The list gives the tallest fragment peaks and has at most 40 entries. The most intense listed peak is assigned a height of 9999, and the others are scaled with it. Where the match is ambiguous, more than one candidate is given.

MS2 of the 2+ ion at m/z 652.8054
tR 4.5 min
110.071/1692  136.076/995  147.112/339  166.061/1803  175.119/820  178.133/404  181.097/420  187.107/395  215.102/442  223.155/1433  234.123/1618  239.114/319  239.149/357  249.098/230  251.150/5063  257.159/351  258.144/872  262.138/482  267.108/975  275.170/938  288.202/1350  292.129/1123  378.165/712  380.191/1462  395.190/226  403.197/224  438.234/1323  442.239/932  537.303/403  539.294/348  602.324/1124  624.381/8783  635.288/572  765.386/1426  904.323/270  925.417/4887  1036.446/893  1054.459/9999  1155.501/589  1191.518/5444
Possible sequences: {"LHEC(+57.02)YGQEIR": 0.99}
Chemical formula: C55H85N17O18S; Monoisotopic mass: 1303.5979 Da
Identified fragments:
110.071: imm H
136.076: imm Y
175.119: y1
223.155: a2
239.114: HE-28 internal
249.098: HE-18 internal
251.150: b2
267.108: HE internal
288.202: y2
380.191: b3
602.324: y5
765.386: y6
925.417: y7
1036.446: y8-18
1054.459: y8
1191.518: y9

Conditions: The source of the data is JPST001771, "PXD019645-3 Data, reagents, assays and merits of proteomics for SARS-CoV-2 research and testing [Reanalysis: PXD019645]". Sample conditions: material: cells. For digestion, trypsin was used. The measurements were made on Orbitrap Fusion Lumos.